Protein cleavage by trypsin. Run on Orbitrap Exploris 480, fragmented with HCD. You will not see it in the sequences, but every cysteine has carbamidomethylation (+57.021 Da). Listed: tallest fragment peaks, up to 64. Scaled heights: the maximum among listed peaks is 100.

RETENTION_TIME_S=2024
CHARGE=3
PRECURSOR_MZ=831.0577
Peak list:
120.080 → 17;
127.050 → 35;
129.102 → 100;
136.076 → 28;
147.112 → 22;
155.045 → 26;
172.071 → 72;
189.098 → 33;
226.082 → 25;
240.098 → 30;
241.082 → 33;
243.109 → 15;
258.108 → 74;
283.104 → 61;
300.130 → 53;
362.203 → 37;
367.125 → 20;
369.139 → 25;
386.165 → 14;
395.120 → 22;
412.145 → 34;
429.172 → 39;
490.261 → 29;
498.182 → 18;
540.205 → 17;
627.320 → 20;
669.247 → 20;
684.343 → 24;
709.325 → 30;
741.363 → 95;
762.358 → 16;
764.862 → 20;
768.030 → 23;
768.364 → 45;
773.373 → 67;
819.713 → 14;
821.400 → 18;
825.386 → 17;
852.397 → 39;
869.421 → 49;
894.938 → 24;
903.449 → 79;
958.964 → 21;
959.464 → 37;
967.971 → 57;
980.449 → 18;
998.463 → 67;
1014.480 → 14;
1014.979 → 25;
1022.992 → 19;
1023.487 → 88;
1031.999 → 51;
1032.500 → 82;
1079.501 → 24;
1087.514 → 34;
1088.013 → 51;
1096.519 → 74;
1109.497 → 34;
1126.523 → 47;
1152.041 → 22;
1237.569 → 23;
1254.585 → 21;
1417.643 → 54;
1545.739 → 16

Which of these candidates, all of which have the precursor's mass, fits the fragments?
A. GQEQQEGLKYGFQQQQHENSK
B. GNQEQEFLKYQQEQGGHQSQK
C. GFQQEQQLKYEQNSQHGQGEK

B, which is GNQEQEFLKYQQEQGGHQSQK. Match counts for b and y ions: 3 for A, 21 for B and 2 for C.

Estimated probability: 99%
Fragment matches:
y1-H2O: 129.10
y7: 741.36
y17-NH3^2: 1023.49
y17^2+i: 1032.50
y15^2: 903.45
internal QE: 258.11
y18^2: 1096.52
b2: 172.07
y13^2: 773.37
y9: 998.46
b3-NH3: 283.10
y16^2: 967.97
y12: 1417.64
b3: 300.13
y17^2: 1032.00
y18-NH3^2: 1088.01
y8: 869.42
y10: 1126.52
b4: 429.17
y8-NH3: 852.40
y16-NH3^2: 959.46
y3: 362.20
y18-H2O^2: 1087.51
y10-NH3: 1109.50
b4-NH3: 412.15
internal QE-H2O: 240.10
y12^2: 709.33
y4: 490.26
imm. Y: 136.08
b2-NH3: 155.05
y15-NH3^2: 894.94
y6: 684.34
y1: 147.11
y19-NH3^2: 1152.04
y16-H2O^2: 958.96
y11: 1254.59
y5: 627.32
b6-NH3: 669.25
y13-NH3^2: 764.86
y17-H2O^2: 1022.99
y9-H2O: 980.45
y14-NH3^2: 821.40
p-NH3^3: 825.39
imm. F: 120.08
b5-NH3: 540.21
y13: 1545.74
internal NQ: 243.11
internal QEQ: 386.17